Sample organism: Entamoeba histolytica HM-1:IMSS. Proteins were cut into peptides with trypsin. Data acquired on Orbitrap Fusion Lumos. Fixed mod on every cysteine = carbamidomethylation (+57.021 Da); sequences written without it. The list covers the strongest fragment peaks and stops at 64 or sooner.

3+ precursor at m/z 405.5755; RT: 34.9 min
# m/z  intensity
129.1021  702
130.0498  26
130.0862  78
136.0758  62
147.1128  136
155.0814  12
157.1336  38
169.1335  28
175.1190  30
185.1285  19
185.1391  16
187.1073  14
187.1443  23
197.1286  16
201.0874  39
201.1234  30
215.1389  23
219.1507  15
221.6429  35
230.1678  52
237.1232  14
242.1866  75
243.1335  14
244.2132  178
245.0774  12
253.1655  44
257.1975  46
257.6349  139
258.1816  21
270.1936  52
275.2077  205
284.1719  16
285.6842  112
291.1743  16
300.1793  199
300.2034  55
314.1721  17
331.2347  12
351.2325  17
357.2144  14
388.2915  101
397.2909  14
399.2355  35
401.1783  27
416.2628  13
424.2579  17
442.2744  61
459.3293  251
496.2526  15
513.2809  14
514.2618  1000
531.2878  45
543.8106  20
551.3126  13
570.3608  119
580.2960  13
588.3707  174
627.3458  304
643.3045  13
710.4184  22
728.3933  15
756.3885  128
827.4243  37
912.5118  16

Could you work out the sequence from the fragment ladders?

Precursor record: m/z 405.5755 | charge 3+ | neutral mass 1213.705 Da.

y fragments, read from the C-terminus, starting with one water and one proton (19.018):
y1 147.1128: +128.0950 = K
y2 275.2077: +128.0949 = K
y3 388.2915: +113.0838 = L/I
y4 459.3293: +71.0378 = A
y5 588.3707: +129.0414 = E
Step from the final y ion to the whole peptide (MH+): 626.34 = residues not identified by this step

From the N-terminus, the b series, with one proton (1.007) as its origin:
b2 270.1936: +269.1863 = a gap, perhaps L/I + R
b3 399.2355: +129.0419 = E
b4 514.2618: +115.0263 = D
b5 627.3458: +113.0840 = L/I
b6 756.3885: +129.0427 = E
b7 827.4243: +71.0358 = A
From the last b ion to the whole peptide (MH+ - H2O): 369.28 = residues not identified by this step

Combined: (269.1863 Da)EDLEALKK. These steps give only the mass of each gap. L is written for L/I.

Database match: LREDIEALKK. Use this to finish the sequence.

269.1863 = LR (calculated 269.185)
Calculated mass 1213.703 Da; observed 1213.705 Da.

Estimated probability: 99%
Labelled peaks:
y(1)-H2O 129.1021
y(1)-NH3 130.0862
y(1) 147.1128
int AL-CO 157.1336
int AL 185.1285
int EA 201.0874
int IE-CO 215.1389
y(4)^2 230.1678
int LK 242.1866
int IE 243.1335
int ED 245.0774
b(2)-NH3 253.1655
y(2)-H2O 257.1975
b(4)^2 257.6349
y(2)-NH3 258.1816
b(2) 270.1936
y(2) 275.2077
y(5)-H2O^2 285.6842
int IEA 314.1721
y(6)^2 351.2325
y(3) 388.2915
b(3) 399.2355
int RED 401.1783
y(4) 459.3293
b(4)-H2O 496.2526
b(4) 514.2618
y(9)^2 551.3126
y(5)-H2O 570.3608
y(5) 588.3707
b(5) 627.3458
a(6) 728.3933
b(6) 756.3885
b(7) 827.4243